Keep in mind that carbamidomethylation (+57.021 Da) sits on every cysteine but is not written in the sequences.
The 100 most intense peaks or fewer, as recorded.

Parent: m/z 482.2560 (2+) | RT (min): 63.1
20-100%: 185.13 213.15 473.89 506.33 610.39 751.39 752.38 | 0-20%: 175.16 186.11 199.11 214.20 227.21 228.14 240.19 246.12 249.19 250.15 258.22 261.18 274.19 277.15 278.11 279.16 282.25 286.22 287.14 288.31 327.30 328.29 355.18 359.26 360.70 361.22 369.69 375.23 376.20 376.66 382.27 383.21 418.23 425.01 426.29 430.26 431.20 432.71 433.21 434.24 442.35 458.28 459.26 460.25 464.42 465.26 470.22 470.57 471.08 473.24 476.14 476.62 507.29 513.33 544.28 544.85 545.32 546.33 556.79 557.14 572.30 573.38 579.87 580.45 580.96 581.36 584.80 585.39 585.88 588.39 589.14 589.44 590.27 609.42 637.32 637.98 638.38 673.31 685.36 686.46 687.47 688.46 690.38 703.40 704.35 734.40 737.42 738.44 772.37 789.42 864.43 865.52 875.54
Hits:
1. VLNMMTVR	high
Mods: none
Formula: C40H74N12O11S2
Calculated monoisotopic mass: 962.5041 Da
Precursor error: -6.9 ppm
Explained intensity: 55%
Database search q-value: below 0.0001
What each peak is: 175.16 is y1; 185.13 is a2; 213.15 is b2; 274.19 is y2; 327.30 is b3; 375.23 is y3; 430.26 is a4; 432.71 is y7²⁺; 458.28 is b4; 459.26 is b4+i; 473.24 is precursor-H2O²⁺; 506.33 is y4; 507.29 is y4+i; 589.44 is b5; 637.32 is y5; 690.38 is b6; 751.39 is y6; 752.38 is y6+i; 864.43 is y7; 865.52 is y7+i

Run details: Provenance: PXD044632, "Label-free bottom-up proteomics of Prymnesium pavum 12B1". The sample comes from Prymnesium parvum. Sample conditions: strain: 12B1; material: lyophilized cell pellet; extract: tryptic peptides (urea/SDS lysate). Peptides were generated by digestion with trypsin. MS2 spectra: CID, acquired on Orbitrap Fusion. Fragment m/z values are accurate only to about 0.5.